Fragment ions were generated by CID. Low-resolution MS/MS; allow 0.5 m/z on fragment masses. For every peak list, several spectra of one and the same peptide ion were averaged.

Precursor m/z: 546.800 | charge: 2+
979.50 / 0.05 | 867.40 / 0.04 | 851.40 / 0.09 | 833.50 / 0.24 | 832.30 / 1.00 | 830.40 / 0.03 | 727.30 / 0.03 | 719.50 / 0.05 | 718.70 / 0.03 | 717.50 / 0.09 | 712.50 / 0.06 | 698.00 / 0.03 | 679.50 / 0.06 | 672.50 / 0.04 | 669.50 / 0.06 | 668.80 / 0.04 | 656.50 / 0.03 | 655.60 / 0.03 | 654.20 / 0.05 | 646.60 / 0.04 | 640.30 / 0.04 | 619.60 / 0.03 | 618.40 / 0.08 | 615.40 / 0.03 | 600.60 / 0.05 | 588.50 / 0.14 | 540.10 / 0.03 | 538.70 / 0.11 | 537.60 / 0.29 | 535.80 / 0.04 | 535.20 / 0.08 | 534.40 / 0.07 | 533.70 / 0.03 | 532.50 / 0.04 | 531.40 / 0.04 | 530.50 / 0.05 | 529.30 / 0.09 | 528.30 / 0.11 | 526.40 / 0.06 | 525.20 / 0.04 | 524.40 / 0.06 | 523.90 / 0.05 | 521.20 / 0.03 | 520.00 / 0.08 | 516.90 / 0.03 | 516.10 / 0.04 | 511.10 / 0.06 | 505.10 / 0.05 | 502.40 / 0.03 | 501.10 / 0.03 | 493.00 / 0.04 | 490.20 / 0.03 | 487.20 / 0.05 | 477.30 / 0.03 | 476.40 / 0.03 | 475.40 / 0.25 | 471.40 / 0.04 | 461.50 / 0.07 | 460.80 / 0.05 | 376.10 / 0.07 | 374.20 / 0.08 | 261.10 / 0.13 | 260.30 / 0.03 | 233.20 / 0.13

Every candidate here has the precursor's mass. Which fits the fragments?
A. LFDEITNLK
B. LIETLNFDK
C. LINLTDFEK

Answer A: LFDEITNLK. Totals of matched b and y ions: 13 for A, 2 for B and 3 for C.

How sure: 0.99
Ions assigned:
ion	m/z
y2	260.30
y3	374.20
y4	475.40
y5	588.50
y6	717.50
y7	832.30
y8	979.50
b2	261.10
b5	618.40
b6	719.50
b4-18	487.20
a2	233.20
y4 isotope	476.40
b5 isotope	619.60